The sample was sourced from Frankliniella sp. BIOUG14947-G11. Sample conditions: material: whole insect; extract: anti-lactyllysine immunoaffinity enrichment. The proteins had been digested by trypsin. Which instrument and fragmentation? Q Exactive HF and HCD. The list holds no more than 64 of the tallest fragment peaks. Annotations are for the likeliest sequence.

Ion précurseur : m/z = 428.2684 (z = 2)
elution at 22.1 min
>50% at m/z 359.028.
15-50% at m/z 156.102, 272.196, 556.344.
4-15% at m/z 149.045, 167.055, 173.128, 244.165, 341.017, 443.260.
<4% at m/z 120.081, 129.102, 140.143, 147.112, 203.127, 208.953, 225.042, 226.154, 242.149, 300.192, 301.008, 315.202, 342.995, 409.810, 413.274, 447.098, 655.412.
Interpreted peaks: 129.102 -> y1-H2O, 147.112 -> y1, 173.128 -> a1, 226.154 -> y2-H2O, 242.149 -> internal-LGA, 244.165 -> y2, 272.196 -> a2, 300.192 -> b2, 315.202 -> y3, 413.274 -> b3, 443.260 -> y5, 556.344 -> y6, 655.412 -> y7
Proposed sequence: K(lac)VLGAAPK (90%)
PTMs: lactylation on K1; Calculated monoisotopic mass: 854.5226 Da; Error: -0.4 ppm; Precursor neutral mass: 854.522 Da; Residues the ladder does not order: G4-A5